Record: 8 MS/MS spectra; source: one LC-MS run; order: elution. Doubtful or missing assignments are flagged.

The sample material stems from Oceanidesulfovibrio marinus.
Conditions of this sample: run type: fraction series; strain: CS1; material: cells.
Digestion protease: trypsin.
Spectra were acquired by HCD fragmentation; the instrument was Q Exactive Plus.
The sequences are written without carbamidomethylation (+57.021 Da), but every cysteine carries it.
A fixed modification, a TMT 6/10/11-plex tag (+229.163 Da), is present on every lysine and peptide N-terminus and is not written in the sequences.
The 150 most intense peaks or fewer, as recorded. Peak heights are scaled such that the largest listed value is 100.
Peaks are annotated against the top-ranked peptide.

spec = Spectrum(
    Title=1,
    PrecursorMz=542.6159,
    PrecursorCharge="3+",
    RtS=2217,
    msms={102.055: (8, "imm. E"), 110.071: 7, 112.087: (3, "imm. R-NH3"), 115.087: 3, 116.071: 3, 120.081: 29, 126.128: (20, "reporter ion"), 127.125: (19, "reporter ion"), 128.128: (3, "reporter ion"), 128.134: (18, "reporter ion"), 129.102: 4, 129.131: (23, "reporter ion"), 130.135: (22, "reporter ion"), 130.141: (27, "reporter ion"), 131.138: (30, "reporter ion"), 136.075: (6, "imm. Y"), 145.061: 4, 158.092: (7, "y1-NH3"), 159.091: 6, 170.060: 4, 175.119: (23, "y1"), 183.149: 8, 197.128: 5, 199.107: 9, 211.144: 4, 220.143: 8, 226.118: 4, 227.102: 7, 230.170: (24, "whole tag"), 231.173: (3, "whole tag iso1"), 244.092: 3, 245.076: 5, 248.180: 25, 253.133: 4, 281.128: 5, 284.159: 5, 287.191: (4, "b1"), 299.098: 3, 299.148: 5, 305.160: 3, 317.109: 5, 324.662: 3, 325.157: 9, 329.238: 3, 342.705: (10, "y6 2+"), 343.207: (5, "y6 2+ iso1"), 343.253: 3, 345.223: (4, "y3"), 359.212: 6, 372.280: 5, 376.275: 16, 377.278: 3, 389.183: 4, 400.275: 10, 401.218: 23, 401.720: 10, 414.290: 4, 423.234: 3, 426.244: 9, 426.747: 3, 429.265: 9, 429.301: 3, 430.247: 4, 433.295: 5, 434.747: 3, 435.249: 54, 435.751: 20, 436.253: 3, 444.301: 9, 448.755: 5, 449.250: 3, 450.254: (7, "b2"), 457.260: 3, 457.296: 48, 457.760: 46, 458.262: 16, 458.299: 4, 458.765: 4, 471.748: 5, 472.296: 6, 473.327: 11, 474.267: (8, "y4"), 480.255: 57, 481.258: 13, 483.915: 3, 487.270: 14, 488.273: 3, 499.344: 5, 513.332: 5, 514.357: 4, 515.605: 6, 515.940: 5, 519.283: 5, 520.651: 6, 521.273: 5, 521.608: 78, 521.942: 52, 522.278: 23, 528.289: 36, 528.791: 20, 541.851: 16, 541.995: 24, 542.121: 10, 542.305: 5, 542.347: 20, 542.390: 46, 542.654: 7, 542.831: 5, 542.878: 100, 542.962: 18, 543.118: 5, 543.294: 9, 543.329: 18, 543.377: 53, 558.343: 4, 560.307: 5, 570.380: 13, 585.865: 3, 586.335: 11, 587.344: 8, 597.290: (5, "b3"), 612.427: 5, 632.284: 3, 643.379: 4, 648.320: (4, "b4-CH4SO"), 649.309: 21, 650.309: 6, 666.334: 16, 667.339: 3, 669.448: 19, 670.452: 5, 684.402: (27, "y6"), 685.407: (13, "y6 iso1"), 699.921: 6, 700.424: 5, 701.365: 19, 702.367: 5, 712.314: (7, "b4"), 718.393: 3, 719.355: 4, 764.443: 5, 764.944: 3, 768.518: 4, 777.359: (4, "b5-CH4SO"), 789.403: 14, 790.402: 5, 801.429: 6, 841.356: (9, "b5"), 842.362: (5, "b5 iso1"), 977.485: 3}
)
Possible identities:
#1 GYM(ox)DEVPLEAVR isolated at M+2, 90%
Molecular formula: C68[13C]4H115N16[15N]O23S
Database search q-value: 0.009
Precursor neutral mass: 1624.826 Da (M+2 peak)

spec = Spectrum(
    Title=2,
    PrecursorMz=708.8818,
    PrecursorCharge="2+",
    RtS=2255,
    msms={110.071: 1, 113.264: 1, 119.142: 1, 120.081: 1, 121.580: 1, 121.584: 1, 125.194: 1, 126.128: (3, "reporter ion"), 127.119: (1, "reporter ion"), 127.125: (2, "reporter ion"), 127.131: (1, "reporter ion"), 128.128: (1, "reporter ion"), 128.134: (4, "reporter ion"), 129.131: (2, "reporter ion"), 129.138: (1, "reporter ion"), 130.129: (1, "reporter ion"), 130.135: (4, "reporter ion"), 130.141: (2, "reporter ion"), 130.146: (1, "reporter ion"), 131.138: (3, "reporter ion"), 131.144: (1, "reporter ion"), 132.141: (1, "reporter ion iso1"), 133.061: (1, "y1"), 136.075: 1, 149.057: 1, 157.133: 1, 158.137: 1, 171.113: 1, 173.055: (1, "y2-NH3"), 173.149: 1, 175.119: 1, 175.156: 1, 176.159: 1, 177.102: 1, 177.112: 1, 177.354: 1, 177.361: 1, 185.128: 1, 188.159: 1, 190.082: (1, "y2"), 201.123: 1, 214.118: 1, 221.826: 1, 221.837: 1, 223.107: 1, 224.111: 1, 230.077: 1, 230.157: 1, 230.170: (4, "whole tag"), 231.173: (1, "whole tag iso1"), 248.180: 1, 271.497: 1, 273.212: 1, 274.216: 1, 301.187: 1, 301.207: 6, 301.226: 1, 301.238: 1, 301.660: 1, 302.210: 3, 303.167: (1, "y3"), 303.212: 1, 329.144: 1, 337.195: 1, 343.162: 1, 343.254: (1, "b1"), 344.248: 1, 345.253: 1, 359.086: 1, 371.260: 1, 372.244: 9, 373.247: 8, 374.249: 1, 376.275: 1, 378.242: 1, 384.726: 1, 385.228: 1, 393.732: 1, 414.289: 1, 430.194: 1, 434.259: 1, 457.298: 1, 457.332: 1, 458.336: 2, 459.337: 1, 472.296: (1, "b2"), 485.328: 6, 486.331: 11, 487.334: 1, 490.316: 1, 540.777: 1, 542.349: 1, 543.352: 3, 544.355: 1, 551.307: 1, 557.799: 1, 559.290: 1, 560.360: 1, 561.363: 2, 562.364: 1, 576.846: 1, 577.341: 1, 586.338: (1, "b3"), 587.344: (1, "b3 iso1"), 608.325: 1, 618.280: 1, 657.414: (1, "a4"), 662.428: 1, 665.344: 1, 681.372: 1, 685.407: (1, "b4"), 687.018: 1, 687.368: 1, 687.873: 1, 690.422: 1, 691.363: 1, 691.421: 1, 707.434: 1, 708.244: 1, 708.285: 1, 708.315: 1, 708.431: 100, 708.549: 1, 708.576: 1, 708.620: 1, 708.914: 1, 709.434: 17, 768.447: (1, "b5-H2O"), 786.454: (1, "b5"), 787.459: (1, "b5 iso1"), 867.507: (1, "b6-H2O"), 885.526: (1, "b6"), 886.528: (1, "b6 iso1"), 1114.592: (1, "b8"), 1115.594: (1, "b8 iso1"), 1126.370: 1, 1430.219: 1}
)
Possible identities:
#1 LENVTVNDLGN, 90%
Molecular formula: C57[13C]4H102N15[15N]O22
Mass error: +2.2 ppm
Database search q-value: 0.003
Precursor neutral mass: 1415.749 Da

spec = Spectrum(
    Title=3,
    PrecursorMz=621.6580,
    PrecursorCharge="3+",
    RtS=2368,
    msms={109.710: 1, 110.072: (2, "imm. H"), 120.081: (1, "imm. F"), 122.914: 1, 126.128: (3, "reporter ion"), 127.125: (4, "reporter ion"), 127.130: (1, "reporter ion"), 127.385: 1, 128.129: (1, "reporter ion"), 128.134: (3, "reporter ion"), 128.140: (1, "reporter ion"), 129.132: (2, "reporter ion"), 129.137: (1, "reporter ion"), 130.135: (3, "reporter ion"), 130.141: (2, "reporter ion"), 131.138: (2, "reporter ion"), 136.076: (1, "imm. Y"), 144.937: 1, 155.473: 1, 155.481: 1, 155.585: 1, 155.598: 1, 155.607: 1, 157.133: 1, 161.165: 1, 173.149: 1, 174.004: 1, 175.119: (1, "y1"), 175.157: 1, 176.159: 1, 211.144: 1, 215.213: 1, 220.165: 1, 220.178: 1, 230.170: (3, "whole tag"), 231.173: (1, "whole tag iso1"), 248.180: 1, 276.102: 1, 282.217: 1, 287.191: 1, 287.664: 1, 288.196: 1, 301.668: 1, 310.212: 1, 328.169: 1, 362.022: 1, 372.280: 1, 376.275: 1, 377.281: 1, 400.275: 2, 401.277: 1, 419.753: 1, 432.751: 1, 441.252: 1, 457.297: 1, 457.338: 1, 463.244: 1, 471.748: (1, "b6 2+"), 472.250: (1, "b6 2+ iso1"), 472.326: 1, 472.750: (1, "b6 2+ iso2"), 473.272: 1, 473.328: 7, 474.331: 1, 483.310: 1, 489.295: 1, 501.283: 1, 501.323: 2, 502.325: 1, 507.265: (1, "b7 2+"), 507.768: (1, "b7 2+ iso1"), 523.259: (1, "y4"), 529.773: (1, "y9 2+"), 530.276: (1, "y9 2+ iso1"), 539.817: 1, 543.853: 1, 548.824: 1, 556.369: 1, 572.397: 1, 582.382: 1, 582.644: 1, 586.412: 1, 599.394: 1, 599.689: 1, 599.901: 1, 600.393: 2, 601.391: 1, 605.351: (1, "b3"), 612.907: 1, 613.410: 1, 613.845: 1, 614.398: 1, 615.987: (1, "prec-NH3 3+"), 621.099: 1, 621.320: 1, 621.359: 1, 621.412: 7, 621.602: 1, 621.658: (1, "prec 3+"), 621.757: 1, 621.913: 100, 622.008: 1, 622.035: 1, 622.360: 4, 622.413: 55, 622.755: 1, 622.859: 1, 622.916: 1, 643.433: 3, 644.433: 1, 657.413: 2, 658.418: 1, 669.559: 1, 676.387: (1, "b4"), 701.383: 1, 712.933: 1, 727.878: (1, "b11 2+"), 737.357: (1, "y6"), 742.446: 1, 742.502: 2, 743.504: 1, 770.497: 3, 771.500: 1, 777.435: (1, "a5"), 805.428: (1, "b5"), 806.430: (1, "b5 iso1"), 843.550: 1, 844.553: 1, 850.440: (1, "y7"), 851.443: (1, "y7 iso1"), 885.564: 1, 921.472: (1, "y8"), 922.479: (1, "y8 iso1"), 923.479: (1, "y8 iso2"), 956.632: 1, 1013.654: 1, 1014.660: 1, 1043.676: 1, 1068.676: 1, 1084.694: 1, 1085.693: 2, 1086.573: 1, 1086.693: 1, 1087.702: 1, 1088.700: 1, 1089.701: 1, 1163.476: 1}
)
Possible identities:
#1 FIDAEHALDVNYAR, 90%
Molecular formula: C81[13C]4H128N21[15N]O25
Mass error: -0.2 ppm
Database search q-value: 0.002
Precursor neutral mass: 1861.952 Da

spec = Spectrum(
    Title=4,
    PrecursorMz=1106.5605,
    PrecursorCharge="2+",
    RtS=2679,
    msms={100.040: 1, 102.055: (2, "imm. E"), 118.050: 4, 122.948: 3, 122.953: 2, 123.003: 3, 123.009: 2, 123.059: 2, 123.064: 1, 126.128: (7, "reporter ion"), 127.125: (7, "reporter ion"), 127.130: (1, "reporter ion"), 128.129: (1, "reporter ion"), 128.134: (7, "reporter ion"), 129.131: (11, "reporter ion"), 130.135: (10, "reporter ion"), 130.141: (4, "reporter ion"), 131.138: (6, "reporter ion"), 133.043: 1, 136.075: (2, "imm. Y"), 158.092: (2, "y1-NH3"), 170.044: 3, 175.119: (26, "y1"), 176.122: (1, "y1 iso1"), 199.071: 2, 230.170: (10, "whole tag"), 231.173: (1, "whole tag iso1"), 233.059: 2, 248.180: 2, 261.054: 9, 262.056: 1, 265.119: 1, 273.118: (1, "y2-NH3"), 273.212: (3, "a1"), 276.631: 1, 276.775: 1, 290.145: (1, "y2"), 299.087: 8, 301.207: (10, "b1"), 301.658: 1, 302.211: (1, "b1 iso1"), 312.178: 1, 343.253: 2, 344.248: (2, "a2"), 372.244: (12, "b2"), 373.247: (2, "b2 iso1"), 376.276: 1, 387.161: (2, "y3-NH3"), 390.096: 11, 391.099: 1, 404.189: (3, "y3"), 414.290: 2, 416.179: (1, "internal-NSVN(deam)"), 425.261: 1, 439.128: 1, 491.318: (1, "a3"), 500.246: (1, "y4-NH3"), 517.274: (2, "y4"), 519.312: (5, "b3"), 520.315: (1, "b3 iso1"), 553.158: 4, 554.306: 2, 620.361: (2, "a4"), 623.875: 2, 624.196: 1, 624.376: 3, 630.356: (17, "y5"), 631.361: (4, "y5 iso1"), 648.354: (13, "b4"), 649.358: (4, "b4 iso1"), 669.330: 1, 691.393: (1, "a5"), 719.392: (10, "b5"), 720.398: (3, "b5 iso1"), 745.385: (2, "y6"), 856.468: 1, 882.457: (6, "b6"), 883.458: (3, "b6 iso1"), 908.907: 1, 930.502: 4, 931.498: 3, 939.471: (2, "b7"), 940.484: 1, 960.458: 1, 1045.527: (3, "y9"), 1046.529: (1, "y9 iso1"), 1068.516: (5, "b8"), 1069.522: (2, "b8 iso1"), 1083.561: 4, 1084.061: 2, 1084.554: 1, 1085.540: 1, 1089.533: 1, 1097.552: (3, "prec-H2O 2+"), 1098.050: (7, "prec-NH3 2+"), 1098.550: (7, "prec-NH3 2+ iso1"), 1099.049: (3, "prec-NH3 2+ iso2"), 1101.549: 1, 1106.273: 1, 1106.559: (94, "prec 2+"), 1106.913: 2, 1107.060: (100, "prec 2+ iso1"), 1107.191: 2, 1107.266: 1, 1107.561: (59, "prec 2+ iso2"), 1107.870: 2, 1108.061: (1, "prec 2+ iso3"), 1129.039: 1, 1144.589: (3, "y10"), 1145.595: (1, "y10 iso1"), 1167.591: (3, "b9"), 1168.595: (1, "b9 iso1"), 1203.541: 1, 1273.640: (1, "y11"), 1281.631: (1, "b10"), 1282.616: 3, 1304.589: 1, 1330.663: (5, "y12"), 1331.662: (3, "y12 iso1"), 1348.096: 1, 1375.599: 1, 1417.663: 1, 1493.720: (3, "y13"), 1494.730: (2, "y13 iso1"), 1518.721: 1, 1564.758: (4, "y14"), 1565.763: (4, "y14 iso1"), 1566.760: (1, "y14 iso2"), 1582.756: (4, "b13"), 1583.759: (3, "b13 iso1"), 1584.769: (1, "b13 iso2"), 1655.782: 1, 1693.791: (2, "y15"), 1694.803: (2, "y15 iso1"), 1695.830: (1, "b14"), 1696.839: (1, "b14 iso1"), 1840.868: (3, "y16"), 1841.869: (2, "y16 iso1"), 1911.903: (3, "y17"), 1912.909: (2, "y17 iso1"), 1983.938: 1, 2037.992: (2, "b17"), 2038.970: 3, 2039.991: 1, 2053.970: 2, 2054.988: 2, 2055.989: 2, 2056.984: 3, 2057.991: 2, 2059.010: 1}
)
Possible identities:
#1 AAFEAYGEVNSVN(deam)LINDR, 90%
#2 AAFEAYGEVN(deam)SVNLINDR, 10%
Too few site-determining ions to place the modification firmly.
Molecular formula: C94[13C]4H151N24[15N]O33
Mass error: +2.4 ppm
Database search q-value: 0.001
Precursor neutral mass: 2211.106 Da

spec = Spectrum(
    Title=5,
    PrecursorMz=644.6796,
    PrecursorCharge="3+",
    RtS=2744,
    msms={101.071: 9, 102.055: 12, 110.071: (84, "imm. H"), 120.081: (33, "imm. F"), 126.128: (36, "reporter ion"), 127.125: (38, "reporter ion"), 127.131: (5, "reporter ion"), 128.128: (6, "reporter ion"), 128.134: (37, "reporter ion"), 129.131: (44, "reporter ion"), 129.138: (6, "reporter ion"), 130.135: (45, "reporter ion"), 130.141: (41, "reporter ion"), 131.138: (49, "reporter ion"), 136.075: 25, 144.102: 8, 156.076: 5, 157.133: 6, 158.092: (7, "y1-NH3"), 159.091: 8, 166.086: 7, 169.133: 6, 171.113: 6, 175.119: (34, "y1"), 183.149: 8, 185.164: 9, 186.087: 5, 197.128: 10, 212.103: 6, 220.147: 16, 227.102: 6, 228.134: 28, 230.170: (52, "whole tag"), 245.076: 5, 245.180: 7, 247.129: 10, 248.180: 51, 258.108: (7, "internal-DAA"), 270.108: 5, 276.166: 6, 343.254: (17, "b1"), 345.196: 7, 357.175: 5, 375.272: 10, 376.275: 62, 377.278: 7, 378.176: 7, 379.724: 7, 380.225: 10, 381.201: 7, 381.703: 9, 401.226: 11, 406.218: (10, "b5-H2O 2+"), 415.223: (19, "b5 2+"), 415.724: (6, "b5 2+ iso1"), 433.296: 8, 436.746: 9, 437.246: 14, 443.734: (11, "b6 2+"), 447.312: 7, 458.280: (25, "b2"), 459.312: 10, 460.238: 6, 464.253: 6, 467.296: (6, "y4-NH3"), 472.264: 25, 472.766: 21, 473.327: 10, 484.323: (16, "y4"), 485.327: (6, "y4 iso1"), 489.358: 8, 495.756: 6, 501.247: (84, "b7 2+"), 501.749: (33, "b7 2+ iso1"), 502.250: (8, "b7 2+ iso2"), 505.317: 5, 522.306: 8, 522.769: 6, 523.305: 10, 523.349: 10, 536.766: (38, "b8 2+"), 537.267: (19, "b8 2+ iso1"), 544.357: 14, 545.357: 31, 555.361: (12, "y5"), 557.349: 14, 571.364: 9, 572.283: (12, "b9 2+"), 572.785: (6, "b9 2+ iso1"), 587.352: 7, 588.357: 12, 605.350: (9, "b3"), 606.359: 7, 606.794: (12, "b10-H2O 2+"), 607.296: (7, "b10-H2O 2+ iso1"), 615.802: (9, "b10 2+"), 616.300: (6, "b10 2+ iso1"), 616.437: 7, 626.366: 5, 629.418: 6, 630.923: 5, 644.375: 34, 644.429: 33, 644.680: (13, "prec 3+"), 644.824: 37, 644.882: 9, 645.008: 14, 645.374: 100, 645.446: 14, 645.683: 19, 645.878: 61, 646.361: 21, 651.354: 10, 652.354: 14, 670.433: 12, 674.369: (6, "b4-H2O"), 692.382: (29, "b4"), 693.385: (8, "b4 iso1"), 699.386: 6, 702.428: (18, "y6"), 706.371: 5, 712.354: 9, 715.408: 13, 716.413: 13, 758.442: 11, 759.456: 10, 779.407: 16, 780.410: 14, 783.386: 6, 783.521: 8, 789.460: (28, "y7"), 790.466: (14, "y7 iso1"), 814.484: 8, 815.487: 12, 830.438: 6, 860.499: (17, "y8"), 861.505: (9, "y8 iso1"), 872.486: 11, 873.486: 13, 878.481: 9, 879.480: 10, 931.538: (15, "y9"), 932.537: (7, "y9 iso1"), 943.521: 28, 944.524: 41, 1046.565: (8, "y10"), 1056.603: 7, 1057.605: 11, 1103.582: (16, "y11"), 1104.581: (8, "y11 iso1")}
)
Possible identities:
#1 LN(deam)FSHGDAASFAPVIR, 99%
Molecular formula: C85[13C]4H135N22[15N]O25
Mass error: +3.4 ppm
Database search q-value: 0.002
Precursor neutral mass: 1931.017 Da

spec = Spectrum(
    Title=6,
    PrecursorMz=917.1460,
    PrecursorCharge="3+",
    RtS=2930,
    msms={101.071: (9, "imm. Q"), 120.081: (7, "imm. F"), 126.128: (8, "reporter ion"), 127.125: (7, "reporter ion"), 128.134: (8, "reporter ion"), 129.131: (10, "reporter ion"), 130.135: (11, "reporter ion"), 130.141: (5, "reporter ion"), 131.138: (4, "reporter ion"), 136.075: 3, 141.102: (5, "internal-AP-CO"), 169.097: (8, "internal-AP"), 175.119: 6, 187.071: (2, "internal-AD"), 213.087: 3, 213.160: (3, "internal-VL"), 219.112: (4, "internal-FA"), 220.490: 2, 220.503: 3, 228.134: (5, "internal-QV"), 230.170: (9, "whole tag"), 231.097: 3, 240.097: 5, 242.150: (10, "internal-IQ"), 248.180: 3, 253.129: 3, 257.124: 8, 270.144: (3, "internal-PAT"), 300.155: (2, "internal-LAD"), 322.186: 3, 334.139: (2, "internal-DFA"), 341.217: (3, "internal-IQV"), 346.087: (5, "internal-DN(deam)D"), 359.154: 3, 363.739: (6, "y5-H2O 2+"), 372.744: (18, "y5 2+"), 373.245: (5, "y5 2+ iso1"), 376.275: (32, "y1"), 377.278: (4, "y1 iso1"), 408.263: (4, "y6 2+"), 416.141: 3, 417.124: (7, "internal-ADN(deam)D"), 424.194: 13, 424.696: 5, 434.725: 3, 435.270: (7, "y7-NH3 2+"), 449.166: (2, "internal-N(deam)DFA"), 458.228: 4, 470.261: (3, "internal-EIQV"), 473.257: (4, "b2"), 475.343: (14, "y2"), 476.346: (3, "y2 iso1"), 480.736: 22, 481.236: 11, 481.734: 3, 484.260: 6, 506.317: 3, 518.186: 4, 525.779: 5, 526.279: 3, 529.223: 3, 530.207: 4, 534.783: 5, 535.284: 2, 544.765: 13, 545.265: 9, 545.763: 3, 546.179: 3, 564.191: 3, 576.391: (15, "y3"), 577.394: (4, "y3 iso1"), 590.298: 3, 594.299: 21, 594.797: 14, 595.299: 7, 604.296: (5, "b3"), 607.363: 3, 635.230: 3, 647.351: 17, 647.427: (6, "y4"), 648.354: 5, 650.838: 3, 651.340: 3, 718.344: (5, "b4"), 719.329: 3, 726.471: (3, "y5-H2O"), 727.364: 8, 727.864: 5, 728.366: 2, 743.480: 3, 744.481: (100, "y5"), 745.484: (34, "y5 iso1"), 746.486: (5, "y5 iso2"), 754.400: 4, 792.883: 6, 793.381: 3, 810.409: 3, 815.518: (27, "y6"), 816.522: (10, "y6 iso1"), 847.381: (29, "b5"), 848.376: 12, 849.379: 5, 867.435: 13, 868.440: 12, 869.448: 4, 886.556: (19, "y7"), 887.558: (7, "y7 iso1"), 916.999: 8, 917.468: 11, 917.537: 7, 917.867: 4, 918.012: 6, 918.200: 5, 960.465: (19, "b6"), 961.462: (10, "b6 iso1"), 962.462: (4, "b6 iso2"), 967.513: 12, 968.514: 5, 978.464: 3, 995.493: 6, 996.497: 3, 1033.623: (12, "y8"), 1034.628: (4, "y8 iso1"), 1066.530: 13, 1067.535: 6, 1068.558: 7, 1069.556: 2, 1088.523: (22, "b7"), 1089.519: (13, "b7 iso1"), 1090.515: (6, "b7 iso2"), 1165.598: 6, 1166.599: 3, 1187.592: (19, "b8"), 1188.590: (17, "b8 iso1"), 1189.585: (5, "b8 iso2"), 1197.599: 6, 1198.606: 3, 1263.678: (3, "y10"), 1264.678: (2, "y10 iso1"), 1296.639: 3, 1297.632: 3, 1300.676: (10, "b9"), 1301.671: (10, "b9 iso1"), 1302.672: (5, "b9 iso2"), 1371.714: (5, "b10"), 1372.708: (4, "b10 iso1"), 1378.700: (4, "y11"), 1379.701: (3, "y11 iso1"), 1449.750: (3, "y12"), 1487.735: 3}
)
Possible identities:
#1 QDMNEIQVLADN(deam)DFAAPATVK, 90%
Molecular formula: C114[13C]8H195N27[15N]2O40S
Mass error: +4.2 ppm
Precursor neutral mass: 2748.416 Da

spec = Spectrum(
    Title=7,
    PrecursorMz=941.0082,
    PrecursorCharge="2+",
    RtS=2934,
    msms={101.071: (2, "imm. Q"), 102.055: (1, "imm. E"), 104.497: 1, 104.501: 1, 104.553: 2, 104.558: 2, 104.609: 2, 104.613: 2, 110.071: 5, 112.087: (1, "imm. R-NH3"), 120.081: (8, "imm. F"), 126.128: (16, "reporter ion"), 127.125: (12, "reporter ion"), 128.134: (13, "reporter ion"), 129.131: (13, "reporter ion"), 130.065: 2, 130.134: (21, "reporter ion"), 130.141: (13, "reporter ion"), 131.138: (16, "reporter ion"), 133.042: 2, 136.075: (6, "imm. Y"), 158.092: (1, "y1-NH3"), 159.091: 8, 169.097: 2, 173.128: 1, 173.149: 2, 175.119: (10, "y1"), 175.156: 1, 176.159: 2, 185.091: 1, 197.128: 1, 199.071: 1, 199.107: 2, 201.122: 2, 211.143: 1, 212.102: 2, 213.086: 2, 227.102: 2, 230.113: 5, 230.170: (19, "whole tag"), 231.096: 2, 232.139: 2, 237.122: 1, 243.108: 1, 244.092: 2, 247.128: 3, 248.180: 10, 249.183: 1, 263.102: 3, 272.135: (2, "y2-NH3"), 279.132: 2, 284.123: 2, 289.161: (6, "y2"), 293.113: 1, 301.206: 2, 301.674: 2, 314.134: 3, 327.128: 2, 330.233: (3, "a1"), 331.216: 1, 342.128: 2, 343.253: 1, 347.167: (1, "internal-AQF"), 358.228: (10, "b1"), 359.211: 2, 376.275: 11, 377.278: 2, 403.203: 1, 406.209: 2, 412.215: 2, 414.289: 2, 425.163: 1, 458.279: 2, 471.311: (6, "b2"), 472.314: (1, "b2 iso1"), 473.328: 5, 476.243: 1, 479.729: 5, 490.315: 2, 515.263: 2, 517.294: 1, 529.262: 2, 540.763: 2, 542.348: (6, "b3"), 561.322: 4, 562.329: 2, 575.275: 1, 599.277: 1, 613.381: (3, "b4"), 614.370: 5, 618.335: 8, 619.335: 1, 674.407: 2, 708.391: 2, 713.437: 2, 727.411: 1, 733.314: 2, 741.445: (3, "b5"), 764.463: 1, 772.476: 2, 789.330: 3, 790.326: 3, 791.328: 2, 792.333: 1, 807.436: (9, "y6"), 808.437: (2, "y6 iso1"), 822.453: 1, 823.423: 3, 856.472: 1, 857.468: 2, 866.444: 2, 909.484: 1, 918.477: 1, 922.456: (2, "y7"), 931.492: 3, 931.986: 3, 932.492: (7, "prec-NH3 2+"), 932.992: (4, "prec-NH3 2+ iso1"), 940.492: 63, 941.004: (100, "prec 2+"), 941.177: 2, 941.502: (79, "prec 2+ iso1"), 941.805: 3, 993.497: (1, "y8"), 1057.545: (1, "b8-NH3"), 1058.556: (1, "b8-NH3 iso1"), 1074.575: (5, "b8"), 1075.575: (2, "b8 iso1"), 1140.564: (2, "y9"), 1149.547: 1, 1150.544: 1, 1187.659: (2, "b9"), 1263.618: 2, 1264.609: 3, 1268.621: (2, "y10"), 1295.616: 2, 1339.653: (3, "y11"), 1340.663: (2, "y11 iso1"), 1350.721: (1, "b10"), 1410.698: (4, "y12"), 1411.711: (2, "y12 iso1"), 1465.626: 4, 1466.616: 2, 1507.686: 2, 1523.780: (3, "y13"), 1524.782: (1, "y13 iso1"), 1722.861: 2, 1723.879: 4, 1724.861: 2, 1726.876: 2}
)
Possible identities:
#1 QLAAQFADIYLENR, 99%
Molecular formula: C82[13C]4H134N21[15N]O25
Mass error: +1.2 ppm
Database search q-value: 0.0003
Precursor neutral mass: 1880.002 Da

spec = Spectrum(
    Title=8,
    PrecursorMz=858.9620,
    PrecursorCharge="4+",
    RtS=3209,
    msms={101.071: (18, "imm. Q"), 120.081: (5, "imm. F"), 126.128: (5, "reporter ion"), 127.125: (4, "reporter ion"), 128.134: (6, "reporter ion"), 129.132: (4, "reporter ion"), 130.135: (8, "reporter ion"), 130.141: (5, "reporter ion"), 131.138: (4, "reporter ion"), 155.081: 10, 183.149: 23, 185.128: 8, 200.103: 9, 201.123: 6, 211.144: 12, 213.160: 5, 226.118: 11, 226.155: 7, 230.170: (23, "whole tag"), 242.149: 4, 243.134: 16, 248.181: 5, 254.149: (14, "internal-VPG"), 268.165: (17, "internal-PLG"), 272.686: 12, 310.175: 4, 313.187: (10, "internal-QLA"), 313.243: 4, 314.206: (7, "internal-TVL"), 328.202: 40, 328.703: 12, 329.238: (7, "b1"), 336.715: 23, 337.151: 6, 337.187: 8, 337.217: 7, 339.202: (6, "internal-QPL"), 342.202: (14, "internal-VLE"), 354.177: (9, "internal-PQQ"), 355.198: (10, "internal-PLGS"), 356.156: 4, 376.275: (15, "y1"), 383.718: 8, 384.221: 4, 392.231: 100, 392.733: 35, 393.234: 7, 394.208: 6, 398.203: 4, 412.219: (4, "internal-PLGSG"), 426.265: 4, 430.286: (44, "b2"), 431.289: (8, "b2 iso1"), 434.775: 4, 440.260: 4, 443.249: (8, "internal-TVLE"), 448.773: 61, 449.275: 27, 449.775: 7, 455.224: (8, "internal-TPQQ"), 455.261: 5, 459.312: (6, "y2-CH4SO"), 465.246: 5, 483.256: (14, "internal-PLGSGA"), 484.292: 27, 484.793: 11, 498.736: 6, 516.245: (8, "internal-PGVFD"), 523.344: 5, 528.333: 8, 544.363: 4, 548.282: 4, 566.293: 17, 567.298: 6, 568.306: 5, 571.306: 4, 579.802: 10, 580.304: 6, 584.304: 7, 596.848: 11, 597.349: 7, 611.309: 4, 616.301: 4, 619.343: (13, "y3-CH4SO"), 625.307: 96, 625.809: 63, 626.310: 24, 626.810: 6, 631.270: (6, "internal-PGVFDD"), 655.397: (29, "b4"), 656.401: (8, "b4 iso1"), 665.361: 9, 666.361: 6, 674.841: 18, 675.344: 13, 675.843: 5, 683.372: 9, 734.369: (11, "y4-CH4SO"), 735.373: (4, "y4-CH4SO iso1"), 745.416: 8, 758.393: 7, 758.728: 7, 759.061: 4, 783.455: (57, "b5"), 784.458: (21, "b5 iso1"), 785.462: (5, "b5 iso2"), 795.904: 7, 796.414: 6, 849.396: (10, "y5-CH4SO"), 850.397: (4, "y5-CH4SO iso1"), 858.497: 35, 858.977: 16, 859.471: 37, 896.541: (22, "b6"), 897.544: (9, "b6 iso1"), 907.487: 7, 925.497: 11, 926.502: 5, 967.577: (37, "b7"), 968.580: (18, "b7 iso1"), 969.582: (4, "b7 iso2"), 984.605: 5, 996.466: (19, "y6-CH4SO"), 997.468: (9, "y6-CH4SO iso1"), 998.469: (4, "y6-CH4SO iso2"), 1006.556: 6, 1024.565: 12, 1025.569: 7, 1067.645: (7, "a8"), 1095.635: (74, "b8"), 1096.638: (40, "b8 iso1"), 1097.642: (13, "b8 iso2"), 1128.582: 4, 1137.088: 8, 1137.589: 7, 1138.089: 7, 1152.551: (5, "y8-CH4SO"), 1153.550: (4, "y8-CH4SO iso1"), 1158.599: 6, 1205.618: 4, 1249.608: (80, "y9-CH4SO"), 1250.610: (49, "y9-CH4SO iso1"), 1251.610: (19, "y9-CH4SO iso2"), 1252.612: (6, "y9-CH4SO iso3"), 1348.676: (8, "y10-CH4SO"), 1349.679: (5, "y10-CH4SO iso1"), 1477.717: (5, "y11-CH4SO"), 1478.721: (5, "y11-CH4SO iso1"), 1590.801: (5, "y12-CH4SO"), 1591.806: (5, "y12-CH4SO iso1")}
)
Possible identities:
#1 VTPQQLAQPLGSGATVLEVPGVFDDCM(ox)K isolated at M+1, 80%
#2 VTPQQLAQPLGSGATVLEVP(ox)GVFDDCMK isolated at M+1, 10%
Too few site-determining ions to place the modification firmly.
Precursor neutral mass: 3431.819 Da (M+1 peak)